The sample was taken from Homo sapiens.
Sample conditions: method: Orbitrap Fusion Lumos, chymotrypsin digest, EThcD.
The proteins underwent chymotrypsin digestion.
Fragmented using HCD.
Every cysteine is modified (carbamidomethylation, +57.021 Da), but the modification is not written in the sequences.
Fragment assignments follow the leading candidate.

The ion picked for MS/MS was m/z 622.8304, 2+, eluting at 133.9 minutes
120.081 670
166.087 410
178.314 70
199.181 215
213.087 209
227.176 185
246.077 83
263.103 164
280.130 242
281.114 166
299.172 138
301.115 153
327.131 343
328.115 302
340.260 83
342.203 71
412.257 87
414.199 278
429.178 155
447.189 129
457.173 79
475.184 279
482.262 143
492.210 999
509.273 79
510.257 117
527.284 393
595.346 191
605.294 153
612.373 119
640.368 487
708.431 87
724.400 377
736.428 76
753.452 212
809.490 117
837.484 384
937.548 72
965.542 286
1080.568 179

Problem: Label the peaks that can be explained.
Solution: y1 +F = 166.09 | y2 +N = 280.13 | y4 +PD = 492.21 | y5 +L = 605.29 | b2 +LL = 227.18 | b3 +D = 342.20 | b5 +GQ = 527.28 | b6 +L = 640.37 | b7 +L = 753.45 | y2-NH3 = 263.10 | y4-NH3 = 475.18 | b5-H2O = 509.27 | b5-NH3 = 510.26 | b7-NH3 = 736.43 | a2 = 199.18 | a6 = 612.37 | int. PD = 213.09 | int. GQL = 299.17 | int. DGQ = 301.12 | int. PDN = 327.13 | int. GQLL = 412.26 | int. LDGQ = 414.20 | Imm-F = 120.08

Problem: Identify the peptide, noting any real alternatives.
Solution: LLDGQLLPDNF - high